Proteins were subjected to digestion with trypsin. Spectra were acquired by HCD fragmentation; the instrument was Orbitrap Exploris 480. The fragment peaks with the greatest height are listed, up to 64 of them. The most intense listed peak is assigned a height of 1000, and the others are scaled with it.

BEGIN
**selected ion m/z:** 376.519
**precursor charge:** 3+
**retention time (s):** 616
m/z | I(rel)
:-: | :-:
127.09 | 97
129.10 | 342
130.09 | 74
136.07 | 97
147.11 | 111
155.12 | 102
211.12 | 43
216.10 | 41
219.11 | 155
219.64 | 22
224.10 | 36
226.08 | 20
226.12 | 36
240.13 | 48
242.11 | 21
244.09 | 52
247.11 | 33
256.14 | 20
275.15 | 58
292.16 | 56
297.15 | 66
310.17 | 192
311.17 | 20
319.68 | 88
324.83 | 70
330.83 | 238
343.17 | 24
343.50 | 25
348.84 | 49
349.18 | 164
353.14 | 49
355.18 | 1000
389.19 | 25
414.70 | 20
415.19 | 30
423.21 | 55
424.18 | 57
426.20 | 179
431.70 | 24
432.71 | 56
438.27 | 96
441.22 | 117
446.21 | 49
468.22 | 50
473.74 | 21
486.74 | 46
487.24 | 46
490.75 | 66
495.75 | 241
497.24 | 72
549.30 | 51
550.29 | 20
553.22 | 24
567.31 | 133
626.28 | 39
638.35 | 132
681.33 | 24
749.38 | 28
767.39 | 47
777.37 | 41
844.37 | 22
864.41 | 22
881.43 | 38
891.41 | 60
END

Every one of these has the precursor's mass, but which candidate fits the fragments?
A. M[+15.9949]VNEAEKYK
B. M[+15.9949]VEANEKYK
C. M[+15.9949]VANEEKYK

A

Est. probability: 99%
Identified fragments: 129.10 -> y1-H2O, 130.09 -> y1-NH3, 136.07 -> imm. Y, 147.11 -> y1, 211.12 -> y3-NH3²⁺, 219.11 -> a2, 219.64 -> y3²⁺, 247.11 -> b2, 275.15 -> y4-H2O²⁺, 292.16 -> y2-H2O, 297.15 -> b3-CH4SO, 310.17 -> y2, 319.68 -> y5²⁺, 355.18 -> parent-CH4SO³⁺, 426.20 -> b4-CH4SO, 432.71 -> y7-NH3²⁺, 438.27 -> y3, 441.22 -> y7²⁺, 490.75 -> y8²⁺, 497.24 -> b5-CH4SO, 549.30 -> y4-H2O, 550.29 -> y4-NH3, 567.31 -> y4, 626.28 -> b6-CH4SO, 638.35 -> y5, 749.38 -> y6-H2O, 767.39 -> y6, 881.43 -> y7